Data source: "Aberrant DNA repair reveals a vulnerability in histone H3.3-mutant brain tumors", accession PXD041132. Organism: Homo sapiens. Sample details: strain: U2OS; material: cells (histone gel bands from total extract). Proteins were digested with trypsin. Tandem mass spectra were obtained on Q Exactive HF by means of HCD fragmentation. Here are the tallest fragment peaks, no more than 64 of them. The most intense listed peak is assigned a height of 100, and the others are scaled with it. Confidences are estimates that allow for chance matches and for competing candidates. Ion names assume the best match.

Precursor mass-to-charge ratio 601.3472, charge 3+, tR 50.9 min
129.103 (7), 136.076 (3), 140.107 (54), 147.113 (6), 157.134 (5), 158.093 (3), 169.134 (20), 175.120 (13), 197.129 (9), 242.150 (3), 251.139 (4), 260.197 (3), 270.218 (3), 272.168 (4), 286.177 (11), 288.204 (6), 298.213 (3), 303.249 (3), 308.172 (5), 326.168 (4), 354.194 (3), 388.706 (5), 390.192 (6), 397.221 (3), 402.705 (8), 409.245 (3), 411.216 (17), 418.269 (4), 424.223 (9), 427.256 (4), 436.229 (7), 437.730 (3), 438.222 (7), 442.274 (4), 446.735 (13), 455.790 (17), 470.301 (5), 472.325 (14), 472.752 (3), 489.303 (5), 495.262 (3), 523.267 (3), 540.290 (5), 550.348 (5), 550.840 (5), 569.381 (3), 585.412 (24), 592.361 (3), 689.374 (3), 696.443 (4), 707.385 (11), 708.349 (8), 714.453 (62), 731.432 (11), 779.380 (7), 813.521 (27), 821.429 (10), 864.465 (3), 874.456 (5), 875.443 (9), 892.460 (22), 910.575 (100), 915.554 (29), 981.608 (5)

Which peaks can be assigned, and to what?
ion	m/z
y1 +R	175.120
y2 +I	288.204
y3 +K[Propionyl]	472.325
y4 +L	585.412
y5 +E	714.453
y6 +V	813.521
y7 +P	910.575
y7(2+)	455.790
y8 +A	981.608
b3 +IGH	308.172
b4 +Q	436.229
b5 +S	523.267
b6 +K[Propionyl]	707.385
b6(2+)	354.194
b7 +N	821.429
b7(2+)	411.216
b8 +A	892.460
b8(2+)	446.735
b9(2+) +P	495.262
y1-17	158.093
y5-18	696.443
b6-18	689.374
b7-17(2+)	402.705
b8-18	874.456
b8-17	875.443
b8-18(2+)	437.730
b8-17(2+)	438.222
a8	864.465
int(PV-28)	169.134
int(PV)	197.129
int(LK[Propionyl]-28)	270.218
int(LK[Propionyl])	298.213
int(ELK[Propionyl]-18)	409.245
int(ELK[Propionyl])	427.256

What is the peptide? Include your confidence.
{"IGHQSK[Propionyl]NAPVELK[Propionyl]IR": 0.90}

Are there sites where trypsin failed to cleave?
It has none.

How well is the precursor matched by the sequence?
The error is -0.7 ppm relative to the theoretical m/z of 601.3476.